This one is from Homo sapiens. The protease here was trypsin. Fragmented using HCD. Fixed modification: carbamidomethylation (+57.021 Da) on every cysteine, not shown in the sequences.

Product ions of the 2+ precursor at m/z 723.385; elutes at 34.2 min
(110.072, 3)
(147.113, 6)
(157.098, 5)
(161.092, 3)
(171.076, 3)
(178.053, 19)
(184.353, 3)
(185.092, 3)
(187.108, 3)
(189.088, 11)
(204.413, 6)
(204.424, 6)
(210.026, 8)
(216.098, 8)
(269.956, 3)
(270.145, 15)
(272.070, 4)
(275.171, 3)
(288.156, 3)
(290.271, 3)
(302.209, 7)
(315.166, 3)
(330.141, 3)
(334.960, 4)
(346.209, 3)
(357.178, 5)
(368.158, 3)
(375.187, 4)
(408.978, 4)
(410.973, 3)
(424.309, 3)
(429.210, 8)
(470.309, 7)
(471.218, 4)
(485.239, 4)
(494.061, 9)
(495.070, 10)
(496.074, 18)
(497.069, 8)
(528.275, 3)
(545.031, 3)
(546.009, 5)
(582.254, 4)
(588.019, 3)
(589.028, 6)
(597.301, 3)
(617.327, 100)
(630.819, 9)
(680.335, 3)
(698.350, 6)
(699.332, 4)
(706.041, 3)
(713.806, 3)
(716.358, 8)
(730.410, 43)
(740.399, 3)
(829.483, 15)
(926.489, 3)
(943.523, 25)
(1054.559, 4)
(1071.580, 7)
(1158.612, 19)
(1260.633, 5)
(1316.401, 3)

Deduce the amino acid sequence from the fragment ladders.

The 2+ precursor at m/z 723.385 corresponds to a neutral mass of 1444.755 Da.

Starting from water plus a proton (19.018), the y series reads from the C-terminus:
y1 147.113: +128.095 = K
y2 275.171: +128.058 = Q
y3 346.209: +71.038 = A
y ion 617.327: +271.118 = a mass that would fit D + R
y ion 730.410: +113.083 = L/I
y ion 829.483: +99.073 = V
y ion 943.523: +114.040 = N
y ion 1071.580: +128.057 = Q
y ion 1158.612: +87.032 = S
Beyond the last y ion, up to the whole peptide (MH+): 287.15 = a mass that would fit M + R

b ions in order from the N-terminus, measured from a proton (1.007):
b2 189.088: +188.081 = a mass that would fit G + M, or S + T
b3 288.156: +99.068 = V
b4 375.187: +87.031 = S
b ion 716.358: +341.171 = an unassigned stretch
b ion 926.489: +210.131 = a mass that would fit L/I + P

The complement of y 617.327 lies 97.05 from b 926.489: P
The complement of y 346.209 lies 174.07 from b 926.489: a gap consistent with S + S

The steps fix [188.081 Da]VSQNVLP[174.07 Da]AQK, where a mass stands for residues that they leave open. Leu and Ile weigh the same, so both are written L.

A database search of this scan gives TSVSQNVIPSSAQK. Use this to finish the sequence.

188.081 Da is TS, whose residues add up to 188.080.
174.07 Da is SS, whose residues add up to 174.064.
The peptide's calculated mass is 1444.752 Da.

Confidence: high, 99%
Assignments: y1 = 147.113 | int. PS-CO = 157.098 | a2 = 161.092 | b2-H2O = 171.076 | int. PS = 185.092 | int. SV = 187.108 | b2 = 189.088 | int. SQ = 216.098 | b3-H2O = 270.145 | y2 = 275.171 | b3 = 288.156 | int. VSQ = 315.166 | int. SQN = 330.141 | y3 = 346.209 | b4-H2O = 357.178 | b4 = 375.187 | int. VSQN = 429.210 | int. PSSAQ = 471.218 | b5-H2O = 485.239 | y6 = 617.327 | b7-H2O = 698.350 | b7-NH3 = 699.332 | b7 = 716.358 | y7 = 730.410 | y8 = 829.483 | b9 = 926.489 | y9 = 943.523 | y10-NH3 = 1054.559 | y10 = 1071.580 | y11 = 1158.612